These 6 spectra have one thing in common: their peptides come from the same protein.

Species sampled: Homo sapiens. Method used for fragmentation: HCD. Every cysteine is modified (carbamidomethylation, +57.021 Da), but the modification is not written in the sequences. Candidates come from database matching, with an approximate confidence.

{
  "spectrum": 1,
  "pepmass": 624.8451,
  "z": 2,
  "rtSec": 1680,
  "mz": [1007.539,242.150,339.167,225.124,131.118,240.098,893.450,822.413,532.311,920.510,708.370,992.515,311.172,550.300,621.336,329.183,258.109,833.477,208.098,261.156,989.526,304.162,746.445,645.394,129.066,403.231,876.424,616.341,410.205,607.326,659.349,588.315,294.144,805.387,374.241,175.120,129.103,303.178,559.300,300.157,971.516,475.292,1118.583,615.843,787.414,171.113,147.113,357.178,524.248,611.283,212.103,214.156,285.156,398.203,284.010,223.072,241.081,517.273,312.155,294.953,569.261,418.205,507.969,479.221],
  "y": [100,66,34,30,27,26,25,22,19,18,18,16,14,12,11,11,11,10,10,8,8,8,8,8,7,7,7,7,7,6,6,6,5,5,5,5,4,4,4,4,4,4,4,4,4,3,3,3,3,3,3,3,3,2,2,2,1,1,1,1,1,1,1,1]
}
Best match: LQSSSTLGTLNK
ID confidence: 99%
Next best: -
Labelled peaks: y(1)-H2O 129.103 | y(1) 147.113 | internal-LG 171.113 | a(2) 214.156 | b(2)-NH3 225.124 | b(2) 242.150 | y(2) 261.156 | b(3)-H2O 311.172 | b(3)-NH3 312.155 | b(3) 329.183 | y(3) 374.241 | b(4)-H2O 398.203 | y(4) 475.292 | y(5) 532.311 | y(11)-H2O²⁺ 559.300 | prec-H2O²⁺ 615.843 | y(6) 645.394 | y(7) 746.445 | y(8) 833.477 | y(9) 920.510 | b(10)-NH3 971.516 | y(10)-H2O 989.526 | y(10) 1007.539 | y(11)-NH3 1118.583

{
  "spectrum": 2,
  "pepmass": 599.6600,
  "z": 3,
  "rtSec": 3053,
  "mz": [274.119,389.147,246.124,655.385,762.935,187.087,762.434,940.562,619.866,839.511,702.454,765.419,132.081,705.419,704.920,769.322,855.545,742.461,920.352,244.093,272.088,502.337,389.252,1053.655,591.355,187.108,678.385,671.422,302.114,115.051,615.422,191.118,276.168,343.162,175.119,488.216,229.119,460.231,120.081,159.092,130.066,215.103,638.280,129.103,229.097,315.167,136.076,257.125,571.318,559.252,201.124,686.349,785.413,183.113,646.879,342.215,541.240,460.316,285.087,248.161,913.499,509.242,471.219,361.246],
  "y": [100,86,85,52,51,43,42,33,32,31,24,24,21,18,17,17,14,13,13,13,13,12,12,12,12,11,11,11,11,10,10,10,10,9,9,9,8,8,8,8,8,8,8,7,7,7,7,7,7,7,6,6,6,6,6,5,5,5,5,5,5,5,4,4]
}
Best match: SWDVAGGALTHSLLLTR
ID confidence: 99%
Next best: -
Labelled peaks: internal-GG 115.051 | imm. W 159.092 | y(1) 175.119 | internal-SL-H2O 183.113 | internal-DV-CO 187.108 | internal-SL 201.124 | internal-DV 215.103 | a(2) 246.124 | internal-AGGA 257.125 | b(2) 274.119 | y(2) 276.168 | internal-WD 302.114 | internal-DVAG 343.162 | b(3) 389.147 | y(3) 389.252 | b(4) 488.216 | y(4) 502.337 | b(5)-H2O 541.240 | b(5) 559.252 | y(11)²⁺ 591.355 | y(5) 615.422 | y(12)²⁺ 619.866 | y(13)²⁺ 655.385 | y(6) 702.454 | y(14)²⁺ 704.920 | y(14)²⁺ isotope 705.419 | y(15)²⁺ 762.434 | y(15)²⁺ isotope 762.935 | y(7) 839.511 | y(8) 940.562 | y(9) 1053.655

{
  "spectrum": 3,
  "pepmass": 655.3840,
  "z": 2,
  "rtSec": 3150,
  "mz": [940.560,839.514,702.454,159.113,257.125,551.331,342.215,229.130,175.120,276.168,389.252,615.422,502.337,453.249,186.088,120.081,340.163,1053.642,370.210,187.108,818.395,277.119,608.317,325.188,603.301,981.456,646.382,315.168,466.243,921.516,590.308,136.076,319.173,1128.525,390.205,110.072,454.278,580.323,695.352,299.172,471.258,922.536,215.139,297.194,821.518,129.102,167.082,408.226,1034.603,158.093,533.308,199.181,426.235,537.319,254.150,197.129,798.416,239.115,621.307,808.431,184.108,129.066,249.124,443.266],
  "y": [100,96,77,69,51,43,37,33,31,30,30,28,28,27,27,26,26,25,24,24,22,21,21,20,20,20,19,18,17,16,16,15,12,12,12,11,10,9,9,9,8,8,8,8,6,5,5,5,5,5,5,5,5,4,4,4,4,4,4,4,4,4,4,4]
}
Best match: AGGALTHSLLLTR
ID confidence: 99%
Next best: -
Labelled peaks: imm. H 110.072 | b(2) 129.066 | a(3) 158.093 | y(1) 175.120 | b(3) 186.088 | internal-LT-H2O 197.129 | internal-LT 215.139 | a(4) 229.130 | b(4)-H2O 239.115 | b(4) 257.125 | y(2) 276.168 | internal-GGAL 299.172 | a(5) 342.215 | b(5) 370.210 | y(3) 389.252 | a(6) 443.266 | b(6)-H2O 453.249 | b(6) 471.258 | y(4) 502.337 | a(7) 580.323 | b(7)-H2O 590.308 | b(7) 608.317 | y(5) 615.422 | prec-H2O²⁺ 646.382 | b(8) 695.352 | y(6) 702.454 | b(9) 808.431 | y(7) 839.514 | b(10) 921.516 | y(8) 940.560 | b(11) 1034.603 | y(9) 1053.642

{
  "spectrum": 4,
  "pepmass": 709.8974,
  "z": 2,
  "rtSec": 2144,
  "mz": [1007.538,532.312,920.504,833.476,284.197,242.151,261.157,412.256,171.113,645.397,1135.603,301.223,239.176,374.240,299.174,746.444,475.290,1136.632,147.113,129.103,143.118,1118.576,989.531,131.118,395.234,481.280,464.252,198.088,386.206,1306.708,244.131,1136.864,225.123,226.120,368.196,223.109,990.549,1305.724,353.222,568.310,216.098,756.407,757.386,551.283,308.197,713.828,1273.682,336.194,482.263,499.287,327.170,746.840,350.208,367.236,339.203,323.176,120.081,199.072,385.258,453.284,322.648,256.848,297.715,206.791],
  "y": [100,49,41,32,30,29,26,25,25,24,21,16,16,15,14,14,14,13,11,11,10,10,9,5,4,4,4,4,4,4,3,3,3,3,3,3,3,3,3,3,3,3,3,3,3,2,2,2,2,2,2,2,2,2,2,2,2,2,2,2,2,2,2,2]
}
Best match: IGLQSSSTLGTLNK
ID confidence: 99%
Next best: -
Labelled peaks: y(1)-H2O 129.103 | a(2) 143.118 | y(1) 147.113 | b(2) 171.113 | internal-QS-H2O 198.088 | internal-QS 216.098 | internal-LQ 242.151 | y(2)-NH3 244.131 | y(2) 261.157 | b(3) 284.197 | internal-GLQ 299.174 | y(3) 374.240 | internal-GLQS 386.206 | b(4)-NH3 395.234 | b(4) 412.256 | y(4) 475.290 | b(5)-H2O 481.280 | b(5)-NH3 482.263 | b(5) 499.287 | y(5) 532.312 | y(11)²⁺ 568.310 | y(6) 645.397 | y(7) 746.444 | b(8)-NH3 757.386 | y(8) 833.476 | y(9) 920.504 | y(10)-H2O 989.531 | y(10) 1007.538 | y(11)-NH3 1118.576 | y(11) 1135.603 | y(13) 1305.724

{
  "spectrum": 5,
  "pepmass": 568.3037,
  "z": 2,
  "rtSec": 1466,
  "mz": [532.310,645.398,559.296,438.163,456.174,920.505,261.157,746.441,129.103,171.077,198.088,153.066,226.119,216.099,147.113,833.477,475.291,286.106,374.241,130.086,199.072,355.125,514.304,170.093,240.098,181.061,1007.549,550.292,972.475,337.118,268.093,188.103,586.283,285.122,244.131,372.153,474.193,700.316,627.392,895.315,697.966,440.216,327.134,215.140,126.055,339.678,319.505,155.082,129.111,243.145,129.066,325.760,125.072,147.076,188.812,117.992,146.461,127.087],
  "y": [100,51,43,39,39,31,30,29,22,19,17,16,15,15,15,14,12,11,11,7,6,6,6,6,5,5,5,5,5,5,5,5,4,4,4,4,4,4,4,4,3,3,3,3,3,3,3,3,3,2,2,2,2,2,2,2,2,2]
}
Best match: QSSSTLGTLNK
ID confidence: 99%
Next best: -
Labelled peaks: y(1)-H2O 129.103 | y(1)-NH3 130.086 | y(1) 147.113 | a(2) 188.103 | b(2)-H2O 198.088 | b(2)-NH3 199.072 | internal-TL 215.140 | b(2) 216.099 | y(2)-H2O 243.145 | y(2)-NH3 244.131 | y(2) 261.157 | b(3)-H2O 285.122 | b(3)-NH3 286.106 | b(4)-H2O 372.153 | y(3) 374.241 | y(4) 475.291 | y(5)-H2O 514.304 | y(5) 532.310 | prec-H2O²⁺ 559.296 | b(6)-H2O 586.283 | y(6)-H2O 627.392 | y(6) 645.398 | y(7) 746.441 | y(8) 833.477 | y(9) 920.505 | b(10)-NH3 972.475 | y(10) 1007.549

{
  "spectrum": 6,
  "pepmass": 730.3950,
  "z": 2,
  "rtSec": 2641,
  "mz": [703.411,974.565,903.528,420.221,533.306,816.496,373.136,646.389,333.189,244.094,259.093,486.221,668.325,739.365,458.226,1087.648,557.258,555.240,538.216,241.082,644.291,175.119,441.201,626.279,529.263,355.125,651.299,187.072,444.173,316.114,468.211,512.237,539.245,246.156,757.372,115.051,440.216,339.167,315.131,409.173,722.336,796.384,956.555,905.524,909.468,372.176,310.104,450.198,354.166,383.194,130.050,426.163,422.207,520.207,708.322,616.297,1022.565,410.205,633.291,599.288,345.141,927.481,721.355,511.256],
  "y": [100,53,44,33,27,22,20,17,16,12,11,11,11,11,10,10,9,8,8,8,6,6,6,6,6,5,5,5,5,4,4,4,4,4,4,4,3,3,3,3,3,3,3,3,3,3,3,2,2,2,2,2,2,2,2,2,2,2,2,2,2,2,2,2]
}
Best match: GGEEIASIGILSSAR
ID confidence: 99%
Next best: -
Labelled peaks: b(2) 115.051 | y(1) 175.119 | internal-GE 187.072 | internal-EE-H2O 241.082 | b(3) 244.094 | y(2) 246.156 | internal-EE 259.093 | internal-GEE 316.114 | y(3) 333.189 | a(4) 345.141 | internal-EEI-H2O 354.166 | b(4)-H2O 355.125 | internal-EEI 372.176 | b(4) 373.136 | y(4) 420.221 | a(5) 458.226 | b(5)-H2O 468.211 | b(5) 486.221 | a(6) 529.263 | y(5) 533.306 | b(6)-H2O 539.245 | b(6) 557.258 | a(7) 616.297 | b(7)-H2O 626.279 | b(7) 644.291 | y(6) 646.389 | y(7) 703.411 | b(8)-H2O 739.365 | b(8) 757.372 | b(9)-H2O 796.384 | y(8) 816.496 | y(9) 903.528 | b(10)-H2O 909.468 | b(10) 927.481 | y(10)-H2O 956.555 | y(10) 974.565 | y(11) 1087.648

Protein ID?
ATPase PAAT (PAAT, Q9H8K7).

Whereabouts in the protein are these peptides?
SWDVAGGALTHSLLLTR (19-35), AGGALTHSLLLTR (23-35), GGEEIASIGILSSAR (83-97), IGLQSSSTLGTLNK (238-251), LQSSSTLGTLNK (240-251), QSSSTLGTLNK (241-251).

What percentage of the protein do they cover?
46 of its 445 residues (10%).